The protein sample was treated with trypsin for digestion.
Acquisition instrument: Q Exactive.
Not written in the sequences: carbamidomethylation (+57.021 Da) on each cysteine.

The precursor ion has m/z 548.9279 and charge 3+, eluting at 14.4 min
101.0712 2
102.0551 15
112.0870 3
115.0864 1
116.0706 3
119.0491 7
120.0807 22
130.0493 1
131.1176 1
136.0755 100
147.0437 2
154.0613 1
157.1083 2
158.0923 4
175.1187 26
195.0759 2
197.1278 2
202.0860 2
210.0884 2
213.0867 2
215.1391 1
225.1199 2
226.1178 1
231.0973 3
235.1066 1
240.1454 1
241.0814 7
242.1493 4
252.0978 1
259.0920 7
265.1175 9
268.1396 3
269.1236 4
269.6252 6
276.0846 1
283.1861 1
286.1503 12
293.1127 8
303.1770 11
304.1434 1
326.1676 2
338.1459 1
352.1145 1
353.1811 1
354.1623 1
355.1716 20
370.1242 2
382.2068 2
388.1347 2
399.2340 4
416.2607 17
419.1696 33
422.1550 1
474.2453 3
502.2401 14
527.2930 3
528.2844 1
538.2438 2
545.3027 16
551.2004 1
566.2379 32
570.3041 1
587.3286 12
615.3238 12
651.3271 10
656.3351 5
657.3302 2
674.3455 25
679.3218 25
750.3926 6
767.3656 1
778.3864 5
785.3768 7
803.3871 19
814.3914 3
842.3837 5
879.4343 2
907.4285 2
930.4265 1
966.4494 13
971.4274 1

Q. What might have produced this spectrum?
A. RM[Oxidation]DFIYEEELQR (0.99)

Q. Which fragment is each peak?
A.
175.1187	y1 +R
303.1770	y2 +Q
416.2607	y3 +L
545.3027	y4 +E
674.3455	y5 +E
803.3871	y6 +E
966.4494	y7 +Y
304.1434	b2 +RM[Oxidation]
419.1696	b3 +D
210.0884	b3^2+
566.2379	b4 +F
679.3218	b5 +I
842.3837	b6 +Y
971.4274	b7 +E
157.1083	y1-H2O
158.0923	y1-NH3
286.1503	y2-NH3
399.2340	y3-NH3
527.2930	y4-H2O
656.3351	y5-H2O
785.3768	y6-H2O
240.1454	b2-CH4SO
355.1716	b3-CH4SO
502.2401	b4-CH4SO
615.3238	b5-CH4SO
778.3864	b6-CH4SO
907.4285	b7-CH4SO
538.2438	a4
651.3271	a5
814.3914	a6
231.0973	internal EE-CO
241.0814	internal EE-H2O
242.1493	internal LQ
259.0920	internal EE
265.1175	internal YE-CO
293.1127	internal YE
370.1242	internal EEE-H2O
388.1347	internal EEE
422.1550	internal YEE
551.2004	internal YEEE
101.0712	imm. Q
102.0551	imm. E
112.0870	imm. R-NH3
120.0807	imm. F
136.0755	imm. Y

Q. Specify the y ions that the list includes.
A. y1, y2, y3, y4, y5, y6 and y7.

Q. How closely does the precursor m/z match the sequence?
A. Calculation gives m/z 548.9277, hence an error of +0.3 ppm.